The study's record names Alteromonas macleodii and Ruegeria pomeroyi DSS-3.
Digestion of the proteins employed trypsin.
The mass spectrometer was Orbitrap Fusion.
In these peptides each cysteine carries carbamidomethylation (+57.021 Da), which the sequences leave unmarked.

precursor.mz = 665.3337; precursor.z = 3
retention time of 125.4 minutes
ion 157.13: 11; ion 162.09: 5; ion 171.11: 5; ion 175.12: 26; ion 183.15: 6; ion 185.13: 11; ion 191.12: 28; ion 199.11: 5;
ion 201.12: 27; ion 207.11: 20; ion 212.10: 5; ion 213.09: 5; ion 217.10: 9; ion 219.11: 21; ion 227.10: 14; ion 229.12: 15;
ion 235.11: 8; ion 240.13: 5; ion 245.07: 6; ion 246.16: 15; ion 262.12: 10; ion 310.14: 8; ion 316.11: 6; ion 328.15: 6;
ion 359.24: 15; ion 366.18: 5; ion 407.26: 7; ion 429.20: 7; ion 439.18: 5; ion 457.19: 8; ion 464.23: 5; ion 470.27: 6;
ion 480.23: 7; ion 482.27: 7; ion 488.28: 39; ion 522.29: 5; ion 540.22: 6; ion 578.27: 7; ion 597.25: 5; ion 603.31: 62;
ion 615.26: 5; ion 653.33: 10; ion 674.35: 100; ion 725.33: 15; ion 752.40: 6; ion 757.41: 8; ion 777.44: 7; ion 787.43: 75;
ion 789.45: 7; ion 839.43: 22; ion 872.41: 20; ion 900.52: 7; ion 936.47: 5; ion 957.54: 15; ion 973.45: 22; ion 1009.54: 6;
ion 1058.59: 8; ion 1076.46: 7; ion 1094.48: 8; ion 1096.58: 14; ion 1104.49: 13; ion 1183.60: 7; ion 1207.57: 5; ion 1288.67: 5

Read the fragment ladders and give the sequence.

The uncharged mass of the precursor at m/z 665.3337 (3+) is 1992.979 Da.

Beginning at water plus a proton (19.018), read the y ions from the C-terminus:
y1 175.12: +156.10 = R
y2 246.16: +71.04 = A
y3 359.24: +113.08 = L/I
y4 488.28: +129.04 = E
y5 603.31: +115.03 = D
y6 674.35: +71.04 = A
y7 787.43: +113.08 = L/I
y8 900.52: +113.09 = L/I
y9 957.54: +57.02 = G
y10 1058.59: +101.05 = T
y12 1288.67: +230.08 = a gap consistent with E + T
From the final y ion to the whole peptide (MH+): 705.32 = an open gap

For the b series, read from the N-terminus and start from a proton (1.007):
b2 219.11: +218.10 = a gap consistent with A + F
b3 366.18: +147.07 = F
b4 480.23: +114.05 = N
b 1094.48: +614.25 = an open gap
b 1207.57: +113.09 = L/I

Between the cleavages of b 480.23 and y 1288.67, by the precursor mass: 226.09 = a gap consistent with E + P

Together the steps give <218.10>FN<226.09><230.08>TGLLADELAR, with each open stretch written as its mass. L is written for L/I.

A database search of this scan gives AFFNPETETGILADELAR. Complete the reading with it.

218.10 Da is AF, whose residues add up to 218.106.
226.09 Da is PE, whose residues add up to 226.095.
230.08 Da is TE, whose residues add up to 230.090.
The whole peptide comes to 1992.979 Da, against 1992.979 measured.

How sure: 99%
Assignments:
157.13 → internal LA-CO
171.11 → internal GI
175.12 → y1
185.13 → internal LA
191.12 → a2
199.11 → internal PE-CO
212.10 → internal NP
219.11 → b2
227.10 → internal PE
245.07 → internal DE
246.16 → y2
262.12 → internal FN
310.14 → internal PET-H2O
316.11 → internal ADE
328.15 → internal PET
359.24 → y3
366.18 → b3
429.20 → internal LADE
457.19 → internal PETE
470.27 → y4-H2O
480.23 → b4
488.28 → y4
603.31 → y5
615.26 → internal PETETG
674.35 → y6
787.43 → y7
900.52 → y8
957.54 → y9
1058.59 → y10
1076.46 → b10-H2O
1094.48 → b10
1207.57 → b11
1288.67 → y12